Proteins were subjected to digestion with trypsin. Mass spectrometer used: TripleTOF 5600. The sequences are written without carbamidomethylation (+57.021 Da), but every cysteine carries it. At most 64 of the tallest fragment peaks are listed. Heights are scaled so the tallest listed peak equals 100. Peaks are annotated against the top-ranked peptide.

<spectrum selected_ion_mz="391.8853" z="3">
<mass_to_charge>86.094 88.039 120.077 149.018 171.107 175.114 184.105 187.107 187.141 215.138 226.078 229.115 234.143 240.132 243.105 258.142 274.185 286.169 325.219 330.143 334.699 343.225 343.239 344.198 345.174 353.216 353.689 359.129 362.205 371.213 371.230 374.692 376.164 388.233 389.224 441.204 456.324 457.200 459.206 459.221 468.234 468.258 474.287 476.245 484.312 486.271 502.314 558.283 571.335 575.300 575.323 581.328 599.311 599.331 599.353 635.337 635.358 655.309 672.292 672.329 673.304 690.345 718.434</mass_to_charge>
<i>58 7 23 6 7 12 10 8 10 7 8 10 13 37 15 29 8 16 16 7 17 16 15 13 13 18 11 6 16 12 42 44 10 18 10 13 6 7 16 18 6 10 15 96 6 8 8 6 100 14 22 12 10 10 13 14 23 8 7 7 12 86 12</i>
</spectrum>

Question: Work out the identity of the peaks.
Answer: 234.143 y2, 362.205 y3, 476.245 y4, 575.323 y5, 690.345 y6, 258.142 b3, 371.230 b4, 484.312 b5, 599.331 b6, 344.198 y3-H2O, 345.174 y3-NH3, 459.221 y4-NH3, 558.283 y5-NH3, 672.329 y6-H2O, 673.304 y6-NH3, 240.132 b3-H2O, 353.216 b4-H2O, 581.328 b6-H2O, 330.143 int(NQS), 457.200 int(DVNQ), 86.094 Imm-L/I, 88.039 Imm-D

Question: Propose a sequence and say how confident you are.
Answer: IGSLIDVNQSK
Estimated confidence: secure
Could also be: none found

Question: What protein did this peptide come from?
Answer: Protein mago nashi homolog 2 (MAGOHB, Q96A72), residues 106 to 116; number of other genes with the same peptide: 1.

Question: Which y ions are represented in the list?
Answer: y2, y3, y4, y5 and y6.

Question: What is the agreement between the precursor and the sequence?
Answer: The calculated m/z equals 391.8873; accordingly, the error equals -5.1 ppm.

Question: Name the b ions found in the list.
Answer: b3, b4, b5 and b6.